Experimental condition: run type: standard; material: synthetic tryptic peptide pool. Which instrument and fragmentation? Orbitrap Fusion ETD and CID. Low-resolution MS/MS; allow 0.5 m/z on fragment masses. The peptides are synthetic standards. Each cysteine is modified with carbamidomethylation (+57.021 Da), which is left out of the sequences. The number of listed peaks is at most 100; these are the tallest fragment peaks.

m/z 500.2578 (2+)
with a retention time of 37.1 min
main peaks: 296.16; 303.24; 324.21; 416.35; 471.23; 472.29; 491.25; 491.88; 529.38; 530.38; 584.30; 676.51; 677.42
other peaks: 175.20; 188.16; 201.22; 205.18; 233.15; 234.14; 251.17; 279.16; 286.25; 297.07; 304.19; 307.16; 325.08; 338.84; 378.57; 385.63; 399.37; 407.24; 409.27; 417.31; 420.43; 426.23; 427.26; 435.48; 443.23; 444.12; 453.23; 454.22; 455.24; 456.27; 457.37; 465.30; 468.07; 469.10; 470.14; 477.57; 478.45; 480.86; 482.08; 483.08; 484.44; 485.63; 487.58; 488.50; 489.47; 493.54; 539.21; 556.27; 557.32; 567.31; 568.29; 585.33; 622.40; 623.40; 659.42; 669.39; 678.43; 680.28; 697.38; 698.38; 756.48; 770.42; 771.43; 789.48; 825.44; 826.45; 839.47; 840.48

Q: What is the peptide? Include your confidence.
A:
1. CYFILQR | firm

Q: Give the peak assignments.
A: y5+ at 676.51; prec-H2O++ at 491.25; a2+ at 296.16; y3+ at 416.35; y4+ at 529.38; y5+ isotope at 677.42; b3+ at 471.23; b2+ at 324.21; y2+ at 303.24; b3+ isotope at 472.29; b4+ at 584.30; y4+ isotope at 530.38; y3+ isotope at 417.31; b5+ at 697.38; y1+ at 175.20; a4+ at 556.27; b6+ at 825.44; b4+ isotope at 585.33; a3+ at 443.23; y6+ at 839.47; b5+ isotope at 698.38; a5+ at 669.39; b6+ isotope at 826.45; y6+ isotope at 840.48

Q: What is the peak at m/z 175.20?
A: The annotation at m/z 175.20 is y1+, which stands for the last residue (R), charge 1+.